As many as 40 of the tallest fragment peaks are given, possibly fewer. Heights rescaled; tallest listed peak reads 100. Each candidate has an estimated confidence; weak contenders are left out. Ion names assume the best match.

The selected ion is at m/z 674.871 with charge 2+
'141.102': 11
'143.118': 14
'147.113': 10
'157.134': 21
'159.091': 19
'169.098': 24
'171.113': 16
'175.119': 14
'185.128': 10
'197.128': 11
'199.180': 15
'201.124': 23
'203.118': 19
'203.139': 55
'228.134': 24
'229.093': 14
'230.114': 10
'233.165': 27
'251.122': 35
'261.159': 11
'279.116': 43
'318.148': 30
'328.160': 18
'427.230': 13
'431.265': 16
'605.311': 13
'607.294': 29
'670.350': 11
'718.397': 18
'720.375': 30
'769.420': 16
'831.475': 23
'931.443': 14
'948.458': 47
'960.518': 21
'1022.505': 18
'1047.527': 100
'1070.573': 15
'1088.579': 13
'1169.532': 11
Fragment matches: 147.113 = y1 +K, 605.311 = y5, 718.397 = y6 +L, 1088.579 = y9 +QEL, 261.159 = b2 +LF, 1070.573 = y9-H2O, 233.165 = a2
Possible sequences: {"LFQELLSELEK": "99%"}
Intensity explained: 12%
Bonds covered: 4 of 10
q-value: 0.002
Protein match: NADP-dependent oxidoreductase domain-containing protein (NEMVEDRAFT_v1g220742, A7T149)
Residues: 247-257
Species: Nematostella vectensis
Neutral mass: 1347.727 Da

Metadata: The sample was prepared from Nematostella vectensis. Digestion: trypsin. Spectra from Q Exactive. Note that fragments of known charge are reported as if singly charged.